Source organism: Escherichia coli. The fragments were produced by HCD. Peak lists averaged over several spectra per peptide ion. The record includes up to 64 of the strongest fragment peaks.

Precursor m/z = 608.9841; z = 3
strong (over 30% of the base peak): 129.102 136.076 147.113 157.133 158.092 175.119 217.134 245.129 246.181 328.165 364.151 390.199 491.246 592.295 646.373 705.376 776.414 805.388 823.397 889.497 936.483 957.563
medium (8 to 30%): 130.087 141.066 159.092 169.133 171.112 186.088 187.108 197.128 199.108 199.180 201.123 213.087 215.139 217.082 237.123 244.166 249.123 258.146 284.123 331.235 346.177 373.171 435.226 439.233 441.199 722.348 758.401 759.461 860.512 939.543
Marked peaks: 136.076 -> imm. Y, 129.102 -> y1-H2O, 158.092 -> a2, 147.113 -> y1, 646.373 -> y6, 957.563 -> y9, 328.165 -> internal-PFT-H2O, 186.088 -> b2, 860.512 -> y8, 130.087 -> y1-NH3, 759.461 -> y7, 346.177 -> internal-PFT, 331.235 -> y3, 159.092 -> a2 13C, 373.171 -> internal-SSPT
Putative peptide: NAPFTYSSPTLSVEALK (90%)
PTMs: none; Intensity explained: 36%; Bonds covered: 7 of 16; Protein: Glycogen phosphorylase (glgP, P0AC86); Residues: 2-18; Taxon: Escherichia coli; Order not fixed by the main ion series: N1-A2, P3-S8, S12-E14, A15-L16